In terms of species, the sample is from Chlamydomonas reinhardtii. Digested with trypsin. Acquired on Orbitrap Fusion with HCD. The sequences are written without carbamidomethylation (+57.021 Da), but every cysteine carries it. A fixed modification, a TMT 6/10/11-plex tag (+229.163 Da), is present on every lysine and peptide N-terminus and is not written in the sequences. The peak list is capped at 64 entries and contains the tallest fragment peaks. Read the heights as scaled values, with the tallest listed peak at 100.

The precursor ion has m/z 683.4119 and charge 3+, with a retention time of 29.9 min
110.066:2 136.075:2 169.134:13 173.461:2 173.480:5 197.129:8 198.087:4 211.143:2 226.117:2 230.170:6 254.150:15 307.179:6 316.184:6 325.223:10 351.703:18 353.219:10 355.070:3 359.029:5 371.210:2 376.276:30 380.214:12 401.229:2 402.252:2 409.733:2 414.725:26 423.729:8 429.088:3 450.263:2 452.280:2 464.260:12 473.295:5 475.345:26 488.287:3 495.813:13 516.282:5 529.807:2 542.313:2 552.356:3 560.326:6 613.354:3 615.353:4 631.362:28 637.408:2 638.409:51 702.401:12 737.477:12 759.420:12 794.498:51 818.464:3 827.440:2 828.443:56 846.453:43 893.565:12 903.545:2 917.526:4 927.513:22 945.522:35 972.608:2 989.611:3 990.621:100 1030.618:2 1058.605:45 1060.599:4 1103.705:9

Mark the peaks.
376.276 = y1 +K, 475.345 = y2 +V, 638.409 = y3 +Y, 737.477 = y4 +V, 794.498 = y5 +G, 893.565 = y6 +V, 990.621 = y7 +P, 495.813 = y7++, 1103.705 = y8 +L, 552.356 = y8++, 402.252 = b2 +TA, 473.295 = b3 +A, 560.326 = b4 +S, 631.362 = b5 +A, 702.401 = b6 +A, 759.420 = b7 +G, 846.453 = b8 +S, 945.522 = b9 +V, 1058.605 = b10 +L, 542.313 = b4-H2O, 613.354 = b5-H2O, 828.443 = b8-H2O, 927.513 = b9-H2O, 818.464 = a8, 917.526 = a9, 1030.618 = a10, 169.134 = internal PV-CO, 197.129 = internal PV, 211.143 = internal LP, 254.150 = internal PVG, 353.219 = internal PVGV, 516.282 = internal PVGVY, 615.353 = internal PVGVYV, 136.075 = imm(Y), 230.170 = intact tag

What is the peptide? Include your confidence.
TAASAAGSVLPVGVYVK
Assignment confidence: confident